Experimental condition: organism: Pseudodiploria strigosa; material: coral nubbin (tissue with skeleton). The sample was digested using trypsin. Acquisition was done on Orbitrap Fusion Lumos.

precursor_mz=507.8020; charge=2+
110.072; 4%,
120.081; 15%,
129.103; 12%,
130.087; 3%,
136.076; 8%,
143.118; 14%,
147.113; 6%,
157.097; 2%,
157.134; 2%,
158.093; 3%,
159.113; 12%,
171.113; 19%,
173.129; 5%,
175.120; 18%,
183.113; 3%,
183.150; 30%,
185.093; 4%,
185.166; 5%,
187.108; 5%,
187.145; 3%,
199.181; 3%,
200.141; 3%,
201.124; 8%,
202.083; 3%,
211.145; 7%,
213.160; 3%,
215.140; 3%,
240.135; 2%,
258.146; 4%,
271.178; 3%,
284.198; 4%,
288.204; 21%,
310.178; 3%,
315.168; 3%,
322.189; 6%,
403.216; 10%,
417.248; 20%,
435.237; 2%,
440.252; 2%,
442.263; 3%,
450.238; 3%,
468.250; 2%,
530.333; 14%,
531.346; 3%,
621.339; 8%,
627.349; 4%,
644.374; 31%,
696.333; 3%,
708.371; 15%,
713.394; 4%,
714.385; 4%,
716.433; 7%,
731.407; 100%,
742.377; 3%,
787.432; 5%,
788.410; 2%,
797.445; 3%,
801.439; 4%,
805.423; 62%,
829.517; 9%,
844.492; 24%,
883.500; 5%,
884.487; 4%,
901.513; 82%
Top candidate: LGLSNIELR
P(correct): 99%
Runners-up: -
Mods: none
Elemental formula: C44H79N13O14
Calculated monoisotopic mass: 1013.5869 Da
Intensity explained: 59%
Bond coverage: 8 of 8
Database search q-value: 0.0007
Observed mass: 1013.589 Da
Fragment ions: 175.120 [y1], 288.204 [y2], 417.248 [y3], 530.333 [y4], 644.374 [y5], 731.407 [y6], 844.492 [y7], 901.513 [y8], 171.113 [b2], 284.198 [b3], 158.093 [y1-NH3], 271.178 [y2-NH3], 627.349 [y5-NH3], 713.394 [y6-H2O], 714.385 [y6-NH3], 883.500 [y8-H2O], 884.487 [y8-NH3], 468.250 [b5-NH3], 143.118 [a2], 173.129 [int(LS-CO)], 183.113 [int(LS-H2O)], 201.124 [int(LS)], 202.083 [int(SN)], 240.135 [int(GLS-H2O)], 258.146 [int(GLS)], 315.168 [int(LSN)]